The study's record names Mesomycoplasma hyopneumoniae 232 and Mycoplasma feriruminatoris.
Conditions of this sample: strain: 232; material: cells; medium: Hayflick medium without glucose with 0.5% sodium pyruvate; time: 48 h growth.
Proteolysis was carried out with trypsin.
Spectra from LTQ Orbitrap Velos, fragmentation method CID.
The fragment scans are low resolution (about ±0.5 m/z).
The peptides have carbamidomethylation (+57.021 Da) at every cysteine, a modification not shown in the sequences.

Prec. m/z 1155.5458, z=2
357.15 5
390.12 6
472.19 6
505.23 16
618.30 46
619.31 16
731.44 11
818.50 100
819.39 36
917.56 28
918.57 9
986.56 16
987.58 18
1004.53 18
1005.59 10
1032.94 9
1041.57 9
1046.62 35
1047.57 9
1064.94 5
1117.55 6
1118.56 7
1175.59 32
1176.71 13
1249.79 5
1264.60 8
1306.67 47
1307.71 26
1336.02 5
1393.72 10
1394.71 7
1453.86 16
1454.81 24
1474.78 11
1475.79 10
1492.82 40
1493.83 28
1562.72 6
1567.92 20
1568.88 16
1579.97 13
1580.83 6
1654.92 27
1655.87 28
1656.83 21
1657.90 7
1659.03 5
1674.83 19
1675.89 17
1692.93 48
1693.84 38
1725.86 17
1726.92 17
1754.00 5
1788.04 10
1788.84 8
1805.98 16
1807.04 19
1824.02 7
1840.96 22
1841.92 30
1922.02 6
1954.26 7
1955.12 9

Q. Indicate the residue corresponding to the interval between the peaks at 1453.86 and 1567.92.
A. Delta = 114.06; match: asparagine (N) (residue mass 114.04).

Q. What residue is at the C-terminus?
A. The residue is lysine (K).

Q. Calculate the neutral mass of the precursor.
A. M = (m/z − 1.00728) × 2 = 2309.077 Da.

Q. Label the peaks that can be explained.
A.
m/z 390.12: y_3+ +QDK
m/z 505.23: y_4+ +D
m/z 618.30: y_5+ +L
m/z 731.44: y_6+ +I
m/z 818.50: y_7+ +S
m/z 917.56: y_8+ +V
m/z 1046.62: y_9+ +E
m/z 1175.59: y_10+ +E
m/z 1306.67: y_11+ +M
m/z 1453.86: y_12+ +F
m/z 1567.92: y_13+ +N
m/z 1654.92: y_14+ +S
m/z 1725.86: y_15+ +A
m/z 1840.96: y_16+ +D
m/z 1041.57: y_18++ +QI
m/z 357.15: b_3+ +EVQ
m/z 1004.53: b_9+
m/z 1264.60: b_11+ +ME
m/z 1393.72: b_12+ +E
m/z 1492.82: b_13+ +V
m/z 1579.97: b_14+ +S
m/z 1692.93: b_15+ +I
m/z 1805.98: b_16+ +L
m/z 1824.02: y_16-NH3+
m/z 986.56: b_9-H2O+
m/z 987.58: b_9-NH3+
m/z 1117.55: b_10-H2O+
m/z 1118.56: b_10-NH3+
m/z 1474.78: b_13-H2O+
m/z 1562.72: b_14-NH3+
m/z 1674.83: b_15-H2O+
m/z 1788.04: b_16-H2O+
m/z 619.31: y_5+ isotope
m/z 819.39: y_7+ isotope
m/z 918.57: y_8+ isotope
m/z 1005.59: b_9+ isotope
m/z 1047.57: y_9+ isotope
m/z 1176.71: y_10+ isotope
m/z 1307.71: y_11+ isotope
m/z 1394.71: b_12+ isotope
m/z 1493.83: b_13+ isotope
m/z 1568.88: y_13+ isotope
m/z 1580.83: b_14+ isotope
m/z 1655.87: y_14+ isotope
m/z 1693.84: b_15+ isotope
m/z 1726.92: y_15+ isotope
m/z 1788.84: b_16-H2O+ isotope
m/z 1807.04: b_16+ isotope
m/z 1841.92: y_16+ isotope

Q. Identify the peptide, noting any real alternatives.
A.
- EVQIDASNFMEEVSILDQDK (0.99)